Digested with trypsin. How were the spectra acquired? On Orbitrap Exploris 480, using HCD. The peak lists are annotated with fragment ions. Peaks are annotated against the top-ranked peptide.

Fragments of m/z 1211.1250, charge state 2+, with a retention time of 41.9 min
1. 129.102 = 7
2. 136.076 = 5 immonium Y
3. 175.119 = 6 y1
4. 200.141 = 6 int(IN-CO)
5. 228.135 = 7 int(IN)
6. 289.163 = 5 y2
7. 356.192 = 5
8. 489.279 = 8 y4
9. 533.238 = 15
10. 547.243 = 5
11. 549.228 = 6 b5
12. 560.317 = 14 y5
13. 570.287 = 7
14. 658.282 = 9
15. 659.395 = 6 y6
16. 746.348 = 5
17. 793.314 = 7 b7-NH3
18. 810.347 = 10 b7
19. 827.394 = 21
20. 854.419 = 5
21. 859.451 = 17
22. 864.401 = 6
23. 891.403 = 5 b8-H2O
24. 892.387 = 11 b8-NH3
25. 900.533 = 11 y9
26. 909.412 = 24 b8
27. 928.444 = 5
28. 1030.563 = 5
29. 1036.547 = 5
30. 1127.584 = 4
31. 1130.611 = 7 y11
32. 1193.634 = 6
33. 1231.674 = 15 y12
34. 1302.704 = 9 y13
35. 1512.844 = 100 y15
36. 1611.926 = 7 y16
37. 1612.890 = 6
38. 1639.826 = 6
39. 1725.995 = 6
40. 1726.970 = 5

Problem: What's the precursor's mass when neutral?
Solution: 2420.235 Da. Working: subtract the proton mass 1.00728 from the m/z, then multiply by 2.

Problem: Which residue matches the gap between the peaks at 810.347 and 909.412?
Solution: Difference 99.065, in line with valine (V) (residue mass 99.068).

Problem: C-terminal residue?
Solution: Arginine (R).

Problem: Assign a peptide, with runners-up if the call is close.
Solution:
  YAQGEFNVPLATTEGALVASINR: 99%